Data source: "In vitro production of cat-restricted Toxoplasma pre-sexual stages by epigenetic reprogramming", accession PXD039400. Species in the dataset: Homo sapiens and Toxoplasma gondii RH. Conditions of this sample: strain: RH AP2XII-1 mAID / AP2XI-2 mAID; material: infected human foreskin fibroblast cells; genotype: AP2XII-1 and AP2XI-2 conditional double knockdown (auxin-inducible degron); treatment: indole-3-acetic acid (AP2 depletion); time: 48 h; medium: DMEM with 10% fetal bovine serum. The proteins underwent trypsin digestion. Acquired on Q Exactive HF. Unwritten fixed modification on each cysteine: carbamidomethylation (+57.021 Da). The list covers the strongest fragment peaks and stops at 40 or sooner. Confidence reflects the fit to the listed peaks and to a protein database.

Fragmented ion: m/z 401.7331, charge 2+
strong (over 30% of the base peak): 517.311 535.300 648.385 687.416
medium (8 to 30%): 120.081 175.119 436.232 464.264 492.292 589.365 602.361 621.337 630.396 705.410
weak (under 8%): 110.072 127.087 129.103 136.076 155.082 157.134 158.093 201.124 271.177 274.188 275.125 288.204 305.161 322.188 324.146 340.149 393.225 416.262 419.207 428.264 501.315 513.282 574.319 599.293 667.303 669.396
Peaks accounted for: y1 = 175.119, y2 = 322.188, y3 = 436.232, y4 = 535.300, y5 = 648.385, b2 = 155.082, y1-NH3 = 158.093, y2-NH3 = 305.161, y3-NH3 = 419.207, a2 = 127.087, imm F = 120.081
Candidate peptides:
1. GPIVNFR, 99%
Modified residues: none; Formula: C37H59N11O9; Matched intensity: 37%; Source protein: PCI domain-containing protein (BN1205_049050, A0A125YMP6); Position in protein: 264-270; Organism: Toxoplasma gondii